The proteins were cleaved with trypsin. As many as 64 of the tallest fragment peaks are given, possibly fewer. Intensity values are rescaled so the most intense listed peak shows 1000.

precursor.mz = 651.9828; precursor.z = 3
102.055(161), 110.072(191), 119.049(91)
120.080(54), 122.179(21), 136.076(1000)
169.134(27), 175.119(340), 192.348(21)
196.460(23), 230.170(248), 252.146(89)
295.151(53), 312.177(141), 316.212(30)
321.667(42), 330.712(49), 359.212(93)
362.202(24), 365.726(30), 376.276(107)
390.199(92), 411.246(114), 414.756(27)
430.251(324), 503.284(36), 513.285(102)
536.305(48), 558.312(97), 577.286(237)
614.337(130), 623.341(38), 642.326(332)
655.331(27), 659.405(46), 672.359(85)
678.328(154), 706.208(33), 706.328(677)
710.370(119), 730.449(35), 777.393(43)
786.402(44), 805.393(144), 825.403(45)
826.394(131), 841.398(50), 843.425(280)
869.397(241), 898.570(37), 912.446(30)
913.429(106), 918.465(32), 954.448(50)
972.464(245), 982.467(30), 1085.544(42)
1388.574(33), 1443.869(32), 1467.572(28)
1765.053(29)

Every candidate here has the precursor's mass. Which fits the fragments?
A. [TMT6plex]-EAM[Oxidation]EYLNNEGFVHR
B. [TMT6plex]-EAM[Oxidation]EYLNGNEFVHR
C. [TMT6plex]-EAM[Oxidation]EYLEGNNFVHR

C; [TMT6plex]-EAM[Oxidation]EYLEGNNFVHR.

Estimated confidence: 99%
Identified fragments:
102.055 imm. E
110.072 imm. H
120.080 imm. F
136.076 imm. Y
175.119 y1
230.170 cleaved tag
295.151 y2-NH3
312.177 y2
359.212 b1
411.246 y3
430.251 b2
513.285 b3-CH4SO
558.312 y4
577.286 b3
642.326 b4-CH4SO
655.331 y5-NH3
672.359 y5
678.328 a4
706.328 b4
786.402 y6
805.393 b5-CH4SO
826.394 y7-NH3
841.398 a5
843.425 y7
869.397 b5
954.448 y8-H2O
972.464 y8
982.467 b6
1085.544 y9